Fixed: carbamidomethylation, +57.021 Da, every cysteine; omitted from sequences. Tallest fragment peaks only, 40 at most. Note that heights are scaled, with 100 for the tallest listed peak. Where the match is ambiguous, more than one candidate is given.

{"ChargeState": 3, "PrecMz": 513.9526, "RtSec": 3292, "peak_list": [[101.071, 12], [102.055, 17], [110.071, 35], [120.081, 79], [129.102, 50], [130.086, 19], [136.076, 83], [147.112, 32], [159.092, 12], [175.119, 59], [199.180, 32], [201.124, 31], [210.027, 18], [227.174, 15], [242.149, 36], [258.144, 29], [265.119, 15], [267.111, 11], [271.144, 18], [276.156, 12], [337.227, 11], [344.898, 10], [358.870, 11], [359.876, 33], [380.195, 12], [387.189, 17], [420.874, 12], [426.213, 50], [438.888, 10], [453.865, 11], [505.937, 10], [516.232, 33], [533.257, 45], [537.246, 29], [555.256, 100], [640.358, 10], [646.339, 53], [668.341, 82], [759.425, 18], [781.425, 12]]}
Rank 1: [+42.0106]-VFHELILLQEEK
Match confidence: very strong, 99%
Elemental formula: C72H114N16O21; Precursor mass error: +1.0 ppm; Matched intensity: 72%; Measured neutral mass: 1538.836 Da
What each peak is: {"b4": 555.26, "b5": 668.34, "imm. F": 120.08, "y5": 646.34, "y1-H2O": 129.10, "b3": 426.21, "y4": 533.26, "LQ internal": 242.15, "imm. H": 110.07, "y4-NH3": 516.23, "y1": 147.11, "LI-CO internal": 199.18, "b4-H2O": 537.25, "y2-H2O": 258.14, "y1-NH3": 130.09, "b2-H2O": 271.14, "y6": 759.43, "imm. E": 102.06, "y3-H2O": 387.19, "LI internal": 227.17, "y2": 276.16, "HEL internal": 380.20, "b6": 781.43, "imm. Q": 101.07, "HE internal": 267.11}

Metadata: Organism(s): Homo sapiens. Sample details: material: ejaculated spermatozoa. enzyme=trypsin. The fragments were produced by HCD.